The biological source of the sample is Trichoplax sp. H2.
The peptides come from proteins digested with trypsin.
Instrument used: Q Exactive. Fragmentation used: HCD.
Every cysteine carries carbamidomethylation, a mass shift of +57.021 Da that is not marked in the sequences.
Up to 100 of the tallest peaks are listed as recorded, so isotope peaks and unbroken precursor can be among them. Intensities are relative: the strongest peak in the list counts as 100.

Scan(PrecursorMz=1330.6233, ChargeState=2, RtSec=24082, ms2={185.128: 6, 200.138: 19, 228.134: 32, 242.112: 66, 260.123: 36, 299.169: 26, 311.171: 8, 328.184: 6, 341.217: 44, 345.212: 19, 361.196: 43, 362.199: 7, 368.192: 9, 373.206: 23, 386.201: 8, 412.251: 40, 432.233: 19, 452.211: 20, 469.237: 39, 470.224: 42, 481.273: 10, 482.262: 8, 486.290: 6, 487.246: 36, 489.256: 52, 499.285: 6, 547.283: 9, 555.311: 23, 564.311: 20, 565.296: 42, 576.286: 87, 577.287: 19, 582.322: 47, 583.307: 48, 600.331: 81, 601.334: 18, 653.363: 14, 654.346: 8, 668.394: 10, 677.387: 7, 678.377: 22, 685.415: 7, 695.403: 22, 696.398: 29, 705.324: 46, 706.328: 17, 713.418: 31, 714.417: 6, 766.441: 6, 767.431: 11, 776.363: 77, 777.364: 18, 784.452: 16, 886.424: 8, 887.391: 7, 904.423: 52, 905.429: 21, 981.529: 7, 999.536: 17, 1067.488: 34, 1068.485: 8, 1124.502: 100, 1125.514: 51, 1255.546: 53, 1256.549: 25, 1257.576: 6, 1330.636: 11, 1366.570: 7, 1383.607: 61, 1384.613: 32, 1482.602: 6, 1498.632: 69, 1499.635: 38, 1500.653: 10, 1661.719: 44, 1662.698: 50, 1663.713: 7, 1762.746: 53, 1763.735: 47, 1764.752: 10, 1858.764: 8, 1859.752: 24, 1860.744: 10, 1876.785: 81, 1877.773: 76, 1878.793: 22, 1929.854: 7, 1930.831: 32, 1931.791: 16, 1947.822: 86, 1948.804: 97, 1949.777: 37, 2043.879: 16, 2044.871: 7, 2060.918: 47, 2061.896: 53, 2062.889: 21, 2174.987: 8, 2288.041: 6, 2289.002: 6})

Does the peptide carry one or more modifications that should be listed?
No, nothing to report.

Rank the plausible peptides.
TSAINLLANTYDQMGYQAESGAWR
Confidence: very strong
Next best: none close

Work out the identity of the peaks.
1124.502 y10, 576.286 y5, 1947.822 y17, 600.331 b6, 1876.785 y16, 776.363 y7, 1877.773 y16 iso1, 1498.632 y13, 242.112 b3-H2O, 1383.607 y12, 1762.746 y15, 1255.546 y11, 904.423 y8, 489.256 y4, 1125.514 y10 iso1, 583.307 b6-NH3, 2060.918 y18, 582.322 b6-H2O, 1763.735 y15 iso1, 705.324 y6, 341.217 INL internal, 1661.719 y14, 361.196 y2, 470.224 b5-NH3, 412.251 AINL internal, 469.237 b5-H2O, 1499.635 y13 iso1, 260.123 b3, 487.246 b5, 1067.488 y9, 228.134 IN internal, 1384.613 y12 iso1, 713.418 b7, 696.398 b7-NH3, 299.169 AIN internal, 1256.549 y11 iso1, 1859.752 y16-NH3, 373.206 b4, 695.403 b7-H2O, 905.429 y8 iso1, 200.138 IN-CO internal, 432.233 y3, 577.287 y5 iso1, 345.212 a4, 777.364 y7 iso1, 601.334 b6 iso1, 706.328 y6 iso1, 999.536 b10, 784.452 b8, 2043.879 y18-NH3, 767.431 b8-NH3, 1860.744 y16-NH3 iso1, 1764.752 y15 iso2, 1858.764 y16-H2O, 386.201 SAIN internal, 886.424 y8-H2O, 1068.485 y9 iso1, 2044.871 y18-NH3 iso1, 887.391 y8-NH3, 981.529 b10-H2O, 362.199 y2 iso1, 1366.570 y12-NH3, 766.441 b8-H2O, 714.417 b7 iso1, 2288.041 y20, 185.128 AI internal

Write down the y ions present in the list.
y2, y3, y4, y5, y6, y7, y8, y9, y10, y11, y12, y13, y14, y15, y16, y17, y18 and y20.

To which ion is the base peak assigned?
For m/z 1124.502, the assignment is y10: the last 10 residues (GYQAESGAWR), charge 1+.